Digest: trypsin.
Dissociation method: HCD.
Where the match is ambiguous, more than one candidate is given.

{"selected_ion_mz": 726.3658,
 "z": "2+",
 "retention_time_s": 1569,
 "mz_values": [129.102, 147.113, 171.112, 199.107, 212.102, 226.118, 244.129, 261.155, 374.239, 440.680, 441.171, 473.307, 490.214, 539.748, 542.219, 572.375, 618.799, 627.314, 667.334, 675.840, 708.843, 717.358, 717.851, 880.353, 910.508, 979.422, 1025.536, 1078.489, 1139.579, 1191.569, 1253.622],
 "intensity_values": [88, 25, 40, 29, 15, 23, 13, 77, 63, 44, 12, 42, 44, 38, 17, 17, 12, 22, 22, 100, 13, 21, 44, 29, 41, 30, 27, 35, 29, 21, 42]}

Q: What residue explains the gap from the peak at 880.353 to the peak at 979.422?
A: Difference 99.069, in line with valine (V) (residue mass 99.068).

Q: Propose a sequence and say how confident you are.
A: TPNNDGSGHVVLNK, probability 0.99

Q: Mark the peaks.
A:
675.840,y13 2+
129.102,y1-H2O
261.155,y2
374.239,y3
440.680,b9 2+
490.214,b10 2+
717.851,p-NH3 2+
1253.622,y12
473.307,y4
910.508,y9
171.112,a2
539.748,b11 2+
1078.489,b11
979.422,b10
1139.579,y11
199.107,b2
880.353,b9
1025.536,y10
147.113,y1
667.334,y13-NH3 2+
627.314,y12 2+
717.358,p-H2O 2+
1191.569,b12
542.219,b5
572.375,y5
212.102,internal PN
244.129,y2-NH3
441.171,internal PNND
618.799,y12-NH3 2+